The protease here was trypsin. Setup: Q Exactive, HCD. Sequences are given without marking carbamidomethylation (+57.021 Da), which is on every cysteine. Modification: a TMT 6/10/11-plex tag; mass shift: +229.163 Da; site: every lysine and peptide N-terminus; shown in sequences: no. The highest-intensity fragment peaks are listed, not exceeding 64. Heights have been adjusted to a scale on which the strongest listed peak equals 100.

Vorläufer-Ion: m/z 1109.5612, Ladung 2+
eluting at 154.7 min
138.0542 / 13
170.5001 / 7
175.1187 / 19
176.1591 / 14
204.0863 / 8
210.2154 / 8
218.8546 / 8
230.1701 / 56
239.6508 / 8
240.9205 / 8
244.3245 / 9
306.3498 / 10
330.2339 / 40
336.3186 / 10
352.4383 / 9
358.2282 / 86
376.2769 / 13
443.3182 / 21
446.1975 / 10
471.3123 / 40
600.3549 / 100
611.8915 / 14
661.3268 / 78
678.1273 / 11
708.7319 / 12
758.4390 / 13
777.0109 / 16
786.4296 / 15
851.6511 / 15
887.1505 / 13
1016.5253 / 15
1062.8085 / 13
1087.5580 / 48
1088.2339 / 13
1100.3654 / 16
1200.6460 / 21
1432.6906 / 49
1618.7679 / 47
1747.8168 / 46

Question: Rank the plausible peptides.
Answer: QLEWTEAILEDEQTQR
Posterior probability: 0.99

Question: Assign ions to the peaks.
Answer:
600.3549 b3+
358.2282 b1+
661.3268 y5+
230.1701 cleaved tag
1432.6906 y12+
1087.5580 b7+
1618.7679 y13+
1747.8168 y14+
330.2339 a1+
471.3123 b2+
1200.6460 b8+
443.3182 a2+
175.1187 y1+
786.4296 b4+
1016.5253 b6+
758.4390 a4+

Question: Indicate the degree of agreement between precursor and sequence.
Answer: From the calculated m/z, 1109.5631, an error of -1.7 ppm follows.

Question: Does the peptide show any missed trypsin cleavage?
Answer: None were missed.